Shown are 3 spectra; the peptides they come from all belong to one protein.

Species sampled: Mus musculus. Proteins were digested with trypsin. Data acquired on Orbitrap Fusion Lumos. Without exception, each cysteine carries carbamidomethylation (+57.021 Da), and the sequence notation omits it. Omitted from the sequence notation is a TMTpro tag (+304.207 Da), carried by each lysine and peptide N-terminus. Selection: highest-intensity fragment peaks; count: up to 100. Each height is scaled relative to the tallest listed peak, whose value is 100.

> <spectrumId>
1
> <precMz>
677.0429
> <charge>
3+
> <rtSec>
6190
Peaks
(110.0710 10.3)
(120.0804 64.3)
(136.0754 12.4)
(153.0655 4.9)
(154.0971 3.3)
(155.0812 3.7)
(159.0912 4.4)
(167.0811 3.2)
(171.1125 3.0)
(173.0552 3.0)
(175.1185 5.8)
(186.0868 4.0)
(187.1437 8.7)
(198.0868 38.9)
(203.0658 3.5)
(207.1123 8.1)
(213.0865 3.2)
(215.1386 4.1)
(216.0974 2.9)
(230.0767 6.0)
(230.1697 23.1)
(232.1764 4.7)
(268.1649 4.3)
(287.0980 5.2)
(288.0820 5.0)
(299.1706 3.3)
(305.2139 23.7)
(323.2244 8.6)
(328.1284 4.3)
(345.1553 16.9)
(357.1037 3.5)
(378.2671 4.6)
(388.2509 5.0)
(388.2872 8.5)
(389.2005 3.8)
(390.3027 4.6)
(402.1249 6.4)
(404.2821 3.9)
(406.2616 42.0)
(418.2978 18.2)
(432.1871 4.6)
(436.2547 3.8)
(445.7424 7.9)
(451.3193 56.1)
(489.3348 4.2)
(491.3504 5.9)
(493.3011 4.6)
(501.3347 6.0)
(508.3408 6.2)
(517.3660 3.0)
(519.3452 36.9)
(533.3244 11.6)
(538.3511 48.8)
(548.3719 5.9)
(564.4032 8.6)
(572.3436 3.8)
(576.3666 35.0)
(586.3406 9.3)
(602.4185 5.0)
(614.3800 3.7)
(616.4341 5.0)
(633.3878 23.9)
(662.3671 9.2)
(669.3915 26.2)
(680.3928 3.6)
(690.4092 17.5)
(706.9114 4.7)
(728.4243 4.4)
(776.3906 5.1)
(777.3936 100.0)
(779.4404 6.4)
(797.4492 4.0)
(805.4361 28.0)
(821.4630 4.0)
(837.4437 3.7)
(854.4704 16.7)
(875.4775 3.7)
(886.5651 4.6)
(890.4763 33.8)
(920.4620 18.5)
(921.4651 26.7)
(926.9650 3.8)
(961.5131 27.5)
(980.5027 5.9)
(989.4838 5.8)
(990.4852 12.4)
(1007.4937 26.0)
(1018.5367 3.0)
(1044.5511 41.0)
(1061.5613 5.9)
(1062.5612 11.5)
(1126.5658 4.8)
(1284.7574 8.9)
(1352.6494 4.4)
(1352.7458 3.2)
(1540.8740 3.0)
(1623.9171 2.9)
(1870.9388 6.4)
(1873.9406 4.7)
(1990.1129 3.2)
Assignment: LDEDLATLGQMSK - confident
Interpreted peaks: 451.3193 (y1) | 538.3511 (y2) | 669.3915 (y3) | 797.4492 (y4) | 854.4704 (y5) | 418.2978 (b1) | 533.3244 (b2) | 662.3671 (b3) | 777.3936 (b4) | 890.4763 (b5) | 961.5131 (b6) | 1062.5612 (b7) | 779.4404 (y4-H2O) | 837.4437 (y5-NH3) | 1044.5511 (b7-H2O) | 390.3027 (a1) | 299.1706 (int(LGQ)) | 305.2139 (intact tag)

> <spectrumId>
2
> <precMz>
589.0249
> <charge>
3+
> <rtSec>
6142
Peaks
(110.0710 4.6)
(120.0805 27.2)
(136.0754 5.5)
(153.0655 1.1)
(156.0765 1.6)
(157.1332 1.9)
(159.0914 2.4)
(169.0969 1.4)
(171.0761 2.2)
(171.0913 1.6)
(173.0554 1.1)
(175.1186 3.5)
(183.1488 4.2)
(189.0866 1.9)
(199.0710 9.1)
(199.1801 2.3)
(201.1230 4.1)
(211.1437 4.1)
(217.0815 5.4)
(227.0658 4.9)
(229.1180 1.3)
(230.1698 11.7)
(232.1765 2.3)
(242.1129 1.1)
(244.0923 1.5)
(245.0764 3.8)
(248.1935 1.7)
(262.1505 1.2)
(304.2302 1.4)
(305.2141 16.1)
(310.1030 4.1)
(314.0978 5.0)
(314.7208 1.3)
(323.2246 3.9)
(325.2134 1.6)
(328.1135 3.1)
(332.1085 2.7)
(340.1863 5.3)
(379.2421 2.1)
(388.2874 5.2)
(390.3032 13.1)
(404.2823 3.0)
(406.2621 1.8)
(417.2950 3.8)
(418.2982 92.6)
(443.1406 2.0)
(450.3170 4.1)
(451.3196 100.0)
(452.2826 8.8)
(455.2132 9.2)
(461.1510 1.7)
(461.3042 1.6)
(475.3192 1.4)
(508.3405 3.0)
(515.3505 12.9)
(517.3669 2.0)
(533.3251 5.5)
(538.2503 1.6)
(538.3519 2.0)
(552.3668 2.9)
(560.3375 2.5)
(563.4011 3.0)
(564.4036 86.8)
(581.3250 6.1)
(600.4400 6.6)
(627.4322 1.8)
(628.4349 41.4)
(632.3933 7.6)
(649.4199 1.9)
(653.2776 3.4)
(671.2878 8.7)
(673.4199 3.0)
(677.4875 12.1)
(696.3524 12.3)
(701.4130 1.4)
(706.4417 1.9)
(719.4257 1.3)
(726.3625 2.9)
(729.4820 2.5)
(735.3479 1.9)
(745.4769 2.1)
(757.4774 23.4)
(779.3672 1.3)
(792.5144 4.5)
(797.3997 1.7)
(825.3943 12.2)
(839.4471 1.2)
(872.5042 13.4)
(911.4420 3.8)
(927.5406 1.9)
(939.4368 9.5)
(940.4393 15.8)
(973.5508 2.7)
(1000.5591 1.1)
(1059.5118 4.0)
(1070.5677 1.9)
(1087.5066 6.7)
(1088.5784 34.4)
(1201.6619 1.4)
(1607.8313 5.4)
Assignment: LPLEDTDIIK - confident
Interpreted peaks: 451.3196 (y1) | 564.4036 (y2) | 677.4875 (y3) | 792.5144 (y4) | 418.2982 (b1) | 515.3505 (b2) | 628.4349 (b3) | 757.4774 (b4) | 872.5042 (b5) | 973.5508 (b6) | 1088.5784 (b7) | 1201.6619 (b8) | 1070.5677 (b7-H2O) | 390.3032 (a1) | 600.4400 (a3) | 729.4820 (a4) | 183.1488 (int(PL-CO)) | 189.0866 (int(DT-CO)) | 199.0710 (int(DT-H2O)) | 201.1230 (int(DI-CO)) | 211.1437 (int(PL)) | 217.0815 (int(DT)) | 227.0658 (int(ED-H2O)) | 229.1180 (int(DI)) | 245.0764 (int(ED)) | 314.0978 (int(DTD-H2O)) | 332.1085 (int(DTD)) | 340.1863 (int(PLE)) | 455.2132 (int(PLED)) | 461.1510 (int(EDTD)) | 671.2878 (int(PLEDTD)) | 305.2141 (intact tag)

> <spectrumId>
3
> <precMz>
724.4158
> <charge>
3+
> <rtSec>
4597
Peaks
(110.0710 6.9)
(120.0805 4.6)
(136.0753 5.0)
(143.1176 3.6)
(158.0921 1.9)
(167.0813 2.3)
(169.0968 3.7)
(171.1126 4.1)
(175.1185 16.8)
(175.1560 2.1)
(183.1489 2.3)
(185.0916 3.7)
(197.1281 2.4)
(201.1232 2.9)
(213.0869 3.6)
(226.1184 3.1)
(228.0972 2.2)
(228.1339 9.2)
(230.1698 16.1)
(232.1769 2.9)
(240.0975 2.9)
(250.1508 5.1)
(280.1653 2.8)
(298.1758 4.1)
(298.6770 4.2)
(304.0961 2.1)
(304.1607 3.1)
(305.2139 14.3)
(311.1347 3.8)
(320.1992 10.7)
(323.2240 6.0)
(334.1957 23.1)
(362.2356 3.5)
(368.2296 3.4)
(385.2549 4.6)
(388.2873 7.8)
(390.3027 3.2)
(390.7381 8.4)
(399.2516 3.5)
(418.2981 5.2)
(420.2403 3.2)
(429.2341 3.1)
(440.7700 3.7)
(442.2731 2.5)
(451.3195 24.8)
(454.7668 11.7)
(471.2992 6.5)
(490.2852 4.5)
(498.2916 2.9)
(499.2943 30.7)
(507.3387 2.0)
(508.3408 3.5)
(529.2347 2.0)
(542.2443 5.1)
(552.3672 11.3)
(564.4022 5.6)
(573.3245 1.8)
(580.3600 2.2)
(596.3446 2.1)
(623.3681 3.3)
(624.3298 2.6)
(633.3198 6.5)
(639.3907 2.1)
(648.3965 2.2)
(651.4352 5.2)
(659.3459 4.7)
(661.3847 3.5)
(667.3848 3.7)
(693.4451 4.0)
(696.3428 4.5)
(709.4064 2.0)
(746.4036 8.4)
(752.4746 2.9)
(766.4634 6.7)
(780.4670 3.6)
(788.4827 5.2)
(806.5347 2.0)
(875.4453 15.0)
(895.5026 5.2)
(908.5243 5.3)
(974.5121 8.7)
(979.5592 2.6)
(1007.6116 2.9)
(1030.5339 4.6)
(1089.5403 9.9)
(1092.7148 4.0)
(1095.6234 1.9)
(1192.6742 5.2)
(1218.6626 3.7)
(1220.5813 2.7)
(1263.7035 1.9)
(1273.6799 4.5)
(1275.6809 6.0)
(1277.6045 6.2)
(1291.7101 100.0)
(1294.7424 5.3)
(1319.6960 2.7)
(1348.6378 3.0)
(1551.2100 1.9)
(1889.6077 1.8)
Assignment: GHPALQAPSLEDVTK - confident
Interpreted peaks: 451.3195 (y1) | 552.3672 (y2) | 651.4352 (y3) | 766.4634 (y4) | 895.5026 (y5) | 1095.6234 (y7) | 1192.6742 (y8) | 1263.7035 (y9) | 362.2356 (b1) | 499.2943 (b2) | 250.1508 (b2++) | 596.3446 (b3) | 298.6770 (b3++) | 667.3848 (b4) | 334.1957 (b4++) | 780.4670 (b5) | 390.7381 (b5++) | 908.5243 (b6) | 454.7668 (b6++) | 979.5592 (b7) | 490.2852 (b7++) | 573.3245 (b9-H2O++) | 471.2992 (a2) | 639.3907 (a4) | 752.4746 (a5) | 280.1653 (int(PSL-H2O)) | 298.1758 (int(PSL)) | 542.2443 (int(PSLED)) | 110.0710 (H immonium) | 305.2139 (intact tag)

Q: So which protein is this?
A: Rho guanine nucleotide exchange factor 17 (Arhgef17, Q80U35).